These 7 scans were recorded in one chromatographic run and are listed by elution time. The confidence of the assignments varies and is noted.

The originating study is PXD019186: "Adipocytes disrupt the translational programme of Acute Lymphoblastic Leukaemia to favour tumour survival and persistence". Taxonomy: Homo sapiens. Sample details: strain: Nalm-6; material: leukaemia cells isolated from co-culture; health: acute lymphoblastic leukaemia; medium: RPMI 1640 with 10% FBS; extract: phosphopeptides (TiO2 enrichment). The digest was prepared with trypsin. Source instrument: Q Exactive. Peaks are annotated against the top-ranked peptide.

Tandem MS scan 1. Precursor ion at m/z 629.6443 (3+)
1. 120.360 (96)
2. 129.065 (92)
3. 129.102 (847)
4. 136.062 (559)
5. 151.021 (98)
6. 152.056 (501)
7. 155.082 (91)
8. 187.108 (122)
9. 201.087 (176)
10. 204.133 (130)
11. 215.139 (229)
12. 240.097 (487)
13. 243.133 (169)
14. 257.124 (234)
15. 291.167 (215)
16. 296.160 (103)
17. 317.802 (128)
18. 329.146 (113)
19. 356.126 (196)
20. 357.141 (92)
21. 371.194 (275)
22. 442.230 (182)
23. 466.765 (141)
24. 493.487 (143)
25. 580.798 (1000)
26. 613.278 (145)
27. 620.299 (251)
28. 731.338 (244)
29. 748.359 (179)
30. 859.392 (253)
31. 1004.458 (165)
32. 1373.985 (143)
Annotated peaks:
204.133 → y2 +GK
291.167 → y3 +S
620.299 → y6 +NNT
748.359 → y7 +Q
1004.458 → y9 +QQ
243.133 → b2 +LQ[Deamidated]
371.194 → b3 +Q
442.230 → b4 +A
129.102 → y1-18
187.108 → y2-17
731.338 → y7-17
859.392 → y8-17
215.139 → a2
329.146 → int Q[Deamidated]QA
Leading candidate: LQ[Deamidated]QALAEQQQQNNTSGK (highly likely)
Modified residues: deamidation on Q2; Elemental formula: C76H127N25O31; Intensity explained: 43%; Bonds covered: 8 of 16; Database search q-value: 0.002; Taxon: Homo sapiens; Stretches of unproven order: L1-Q2, L5-Q8, N12-T14, G16-K17

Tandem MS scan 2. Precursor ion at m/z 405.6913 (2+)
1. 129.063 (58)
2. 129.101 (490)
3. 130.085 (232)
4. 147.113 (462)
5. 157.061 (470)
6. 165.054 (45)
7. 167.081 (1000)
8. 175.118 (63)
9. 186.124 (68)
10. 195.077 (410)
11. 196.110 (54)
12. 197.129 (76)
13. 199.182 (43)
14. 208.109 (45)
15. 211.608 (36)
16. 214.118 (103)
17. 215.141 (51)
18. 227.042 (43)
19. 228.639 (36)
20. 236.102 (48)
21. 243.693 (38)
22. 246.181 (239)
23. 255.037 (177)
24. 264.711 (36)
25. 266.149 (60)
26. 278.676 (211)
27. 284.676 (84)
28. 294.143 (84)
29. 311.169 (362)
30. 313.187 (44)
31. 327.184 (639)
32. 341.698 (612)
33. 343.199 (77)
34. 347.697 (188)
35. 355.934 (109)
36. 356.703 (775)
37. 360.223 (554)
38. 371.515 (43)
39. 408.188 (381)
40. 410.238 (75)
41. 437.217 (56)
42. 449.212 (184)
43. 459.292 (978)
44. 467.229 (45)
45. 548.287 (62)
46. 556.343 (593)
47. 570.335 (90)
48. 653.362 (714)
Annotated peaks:
147.113 → y1 +K
246.181 → y2 +V
360.223 → y3 +N
459.292 → y4 +V
556.343 → y5 +P
278.676 → y5^2
255.037 → b2 +SS[Phospho]
129.101 → y1-18
130.085 → y1-17
343.199 → y3-17
313.187 → y6-98^2
157.061 → b2-98
227.042 → a2
356.703 → prec-98^2
186.124 → int VN-28
197.129 → int PV
214.118 → int VN
311.169 → int PVN
410.238 → int PVNV
Leading candidate: SS[Phospho]PVNVK (highly likely) or S[Phospho]SPVNVK (less likely)
The doubt is over which residue is modified.
Modified residues: phosphorylation on S2; Elemental formula: C31H56N9O14P; Intensity explained: 53%; Bonds covered: 5 of 6; Taxon: Homo sapiens; Peptide ends: one end was not made by the enzyme; Stretches of unproven order: S1-S2

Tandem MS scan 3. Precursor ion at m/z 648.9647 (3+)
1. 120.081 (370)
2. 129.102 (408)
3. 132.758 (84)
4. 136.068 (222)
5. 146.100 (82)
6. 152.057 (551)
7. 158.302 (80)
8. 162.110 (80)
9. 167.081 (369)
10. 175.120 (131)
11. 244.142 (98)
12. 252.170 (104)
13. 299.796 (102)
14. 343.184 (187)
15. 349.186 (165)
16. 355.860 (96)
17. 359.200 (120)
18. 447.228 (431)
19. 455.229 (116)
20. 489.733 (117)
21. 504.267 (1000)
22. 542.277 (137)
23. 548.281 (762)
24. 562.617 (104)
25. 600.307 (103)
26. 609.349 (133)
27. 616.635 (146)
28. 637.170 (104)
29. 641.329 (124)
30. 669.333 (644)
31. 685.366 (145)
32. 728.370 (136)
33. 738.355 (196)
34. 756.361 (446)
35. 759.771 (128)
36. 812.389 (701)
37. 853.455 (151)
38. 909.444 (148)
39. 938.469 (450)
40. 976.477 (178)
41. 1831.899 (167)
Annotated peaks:
175.120 → y1 +R
447.228 → y4 +SAN
548.281 → y5 +T
812.389 → y7 +YT
909.444 → y8 +P
455.229 → y8^2
244.142 → b2 +SR
669.333 → b6
756.361 → b7 +S
489.733 → y9-98^2
738.355 → b7-18
938.469 → b9-98
728.370 → a7
Leading candidate: SRPEAQSLS[Phospho]PYTTSANR (almost certain)
Modified residues: phosphorylation on S9; Elemental formula: C77H126N25O32P; Intensity explained: 44%; Bonds covered: 8 of 16; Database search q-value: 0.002; Taxon: Homo sapiens; Peptide ends: one end was not made by the enzyme; Stretches of unproven order: S1-R2, P3-Q6, L8-S9, Y11-T12, S14-N16

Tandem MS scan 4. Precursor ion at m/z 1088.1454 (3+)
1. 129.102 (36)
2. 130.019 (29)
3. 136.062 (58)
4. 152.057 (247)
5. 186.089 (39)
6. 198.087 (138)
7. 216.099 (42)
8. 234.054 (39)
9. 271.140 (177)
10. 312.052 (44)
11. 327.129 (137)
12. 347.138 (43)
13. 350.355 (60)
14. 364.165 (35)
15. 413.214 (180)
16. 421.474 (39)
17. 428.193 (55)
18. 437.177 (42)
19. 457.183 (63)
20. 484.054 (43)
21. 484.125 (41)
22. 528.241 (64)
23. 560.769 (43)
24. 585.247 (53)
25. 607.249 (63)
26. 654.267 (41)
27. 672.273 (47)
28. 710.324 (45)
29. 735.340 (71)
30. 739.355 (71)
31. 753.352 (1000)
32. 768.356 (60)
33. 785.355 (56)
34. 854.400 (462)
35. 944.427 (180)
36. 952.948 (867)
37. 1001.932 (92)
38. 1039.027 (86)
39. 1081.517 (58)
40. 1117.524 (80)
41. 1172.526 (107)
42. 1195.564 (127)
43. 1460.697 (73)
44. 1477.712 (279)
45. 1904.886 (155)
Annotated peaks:
413.214 → y3 +HEK
528.241 → y4 +D
753.352 → y6 +PQ
854.400 → y7 +T
1081.517 → y9 +QV
1195.564 → y10 +N
1477.712 → y13 +PGQ
739.355 → y13^2
1001.932 → y18^2
216.099 → b3 +GTG
347.138 → b4 +M
129.102 → y1-18
735.340 → y6-18
1904.886 → y18-98
952.948 → y18-98^2
1117.524 → y22-98^2
198.087 → b3-18
457.183 → b5-18
585.247 → b7-18
672.273 → b8-18
785.355 → b9-18
607.249 → int PQDHE
Leading candidate: GTGMQGASIQGGSQPGGFS[Phospho]PGQNQVTPQDHEK (highly likely)
Modified residues: phosphorylation on S19; Elemental formula: C131H205N42O52PS; Intensity explained: 70%; Bonds covered: 10 of 31; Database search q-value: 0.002; Taxon: Homo sapiens; Peptide ends: one end was not made by the enzyme; Stretches of unproven order: G1-G3, Q5-Q14, P15-S19, P20-Q22, Q24-V25, P27-Q28, H30-K32

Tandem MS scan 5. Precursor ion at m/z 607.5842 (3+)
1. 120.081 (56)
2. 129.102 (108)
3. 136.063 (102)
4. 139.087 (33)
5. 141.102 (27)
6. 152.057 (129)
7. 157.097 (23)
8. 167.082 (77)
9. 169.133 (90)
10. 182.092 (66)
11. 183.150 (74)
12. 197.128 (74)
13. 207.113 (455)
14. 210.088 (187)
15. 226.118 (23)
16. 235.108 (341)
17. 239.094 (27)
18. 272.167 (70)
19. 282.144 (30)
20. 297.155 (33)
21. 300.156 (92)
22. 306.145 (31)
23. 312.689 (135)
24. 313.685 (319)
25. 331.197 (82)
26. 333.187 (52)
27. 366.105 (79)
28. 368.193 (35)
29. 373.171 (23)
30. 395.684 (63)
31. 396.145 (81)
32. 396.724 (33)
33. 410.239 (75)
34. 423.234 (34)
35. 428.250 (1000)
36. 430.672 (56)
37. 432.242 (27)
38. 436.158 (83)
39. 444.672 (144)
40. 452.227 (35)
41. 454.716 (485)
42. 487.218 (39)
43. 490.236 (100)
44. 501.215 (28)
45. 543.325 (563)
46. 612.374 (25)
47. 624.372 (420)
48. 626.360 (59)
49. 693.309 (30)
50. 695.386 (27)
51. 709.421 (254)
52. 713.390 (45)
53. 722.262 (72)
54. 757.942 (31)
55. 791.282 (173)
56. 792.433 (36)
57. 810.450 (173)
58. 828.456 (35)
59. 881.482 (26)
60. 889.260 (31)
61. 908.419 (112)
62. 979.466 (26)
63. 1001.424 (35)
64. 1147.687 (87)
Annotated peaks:
331.197 → y3 +PSK
428.250 → y4 +P
624.372 → y6 +PV
312.689 → y6^2
129.102 → y1-18
157.097 → y3-18^2
410.239 → y4-18
722.262 → b6-98
889.260 → b7-98
282.144 → int PPS
Leading candidate: S[Phospho]QSRS[Phospho]NS[Phospho]PLPVPPSK (less likely) or S[Phospho]QS[Phospho]RSNS[Phospho]PLPVPPSK (less likely) or SQS[Phospho]RS[Phospho]NS[Phospho]PLPVPPSK (less likely)
The doubt is over which residue is modified.

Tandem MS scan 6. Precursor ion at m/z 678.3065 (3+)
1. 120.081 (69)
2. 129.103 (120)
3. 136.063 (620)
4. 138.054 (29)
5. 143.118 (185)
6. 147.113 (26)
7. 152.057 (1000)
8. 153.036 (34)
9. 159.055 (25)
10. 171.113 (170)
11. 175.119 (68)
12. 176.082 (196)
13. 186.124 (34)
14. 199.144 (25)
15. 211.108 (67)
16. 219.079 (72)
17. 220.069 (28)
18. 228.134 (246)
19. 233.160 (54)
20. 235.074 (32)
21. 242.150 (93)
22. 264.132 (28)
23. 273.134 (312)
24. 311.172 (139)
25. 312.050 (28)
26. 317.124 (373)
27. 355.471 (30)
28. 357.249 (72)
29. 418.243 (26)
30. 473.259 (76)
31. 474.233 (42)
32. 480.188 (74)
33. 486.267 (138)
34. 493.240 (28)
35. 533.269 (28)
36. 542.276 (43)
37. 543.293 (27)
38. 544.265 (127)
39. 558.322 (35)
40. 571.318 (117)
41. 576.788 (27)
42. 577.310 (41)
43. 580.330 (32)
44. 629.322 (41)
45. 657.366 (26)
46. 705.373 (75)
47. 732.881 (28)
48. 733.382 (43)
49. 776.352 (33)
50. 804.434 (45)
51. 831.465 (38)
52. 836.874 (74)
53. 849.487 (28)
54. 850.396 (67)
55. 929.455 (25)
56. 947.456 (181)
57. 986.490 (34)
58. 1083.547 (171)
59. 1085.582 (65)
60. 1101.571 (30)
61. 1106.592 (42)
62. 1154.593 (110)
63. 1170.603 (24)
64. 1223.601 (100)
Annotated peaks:
175.119 → y1 +R
577.310 → y5
705.373 → y6 +Q
804.434 → y7 +V
1085.582 → y10 +PPS
543.293 → y10^2
219.079 → b2 +MS
473.259 → y4-17
1154.593 → y11-98
Leading candidate: MSM[Oxidation]TGAGKS[Phospho]PPSVQSLAMR selected as M+1 (more likely than not)

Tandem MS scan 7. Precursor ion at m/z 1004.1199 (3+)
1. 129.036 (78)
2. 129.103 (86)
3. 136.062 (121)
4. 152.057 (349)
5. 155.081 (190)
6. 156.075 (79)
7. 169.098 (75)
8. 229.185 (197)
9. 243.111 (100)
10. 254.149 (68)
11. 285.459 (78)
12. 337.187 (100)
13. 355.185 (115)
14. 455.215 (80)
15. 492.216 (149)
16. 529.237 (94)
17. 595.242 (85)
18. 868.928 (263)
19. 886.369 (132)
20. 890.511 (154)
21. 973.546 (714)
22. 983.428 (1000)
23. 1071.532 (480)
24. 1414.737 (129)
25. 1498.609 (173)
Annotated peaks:
156.075 → y1 +H
243.111 → y2 +S
529.237 → y5 +ASQ
886.369 → y8 +PME
983.428 → y9 +P
492.216 → y9^2
1498.609 → y14
1071.532 → b9
973.546 → b9-98
155.081 → int PG
254.149 → int PGV
Leading candidate: T[Phospho]PPRDLPTIPGVTSPSSDEPPMEASQSH (more likely than not) or TPPRDLPT[Phospho]IPGVTSPSSDEPPMEASQSH (less likely)
The doubt is over which residue is modified.
Taxon: Homo sapiens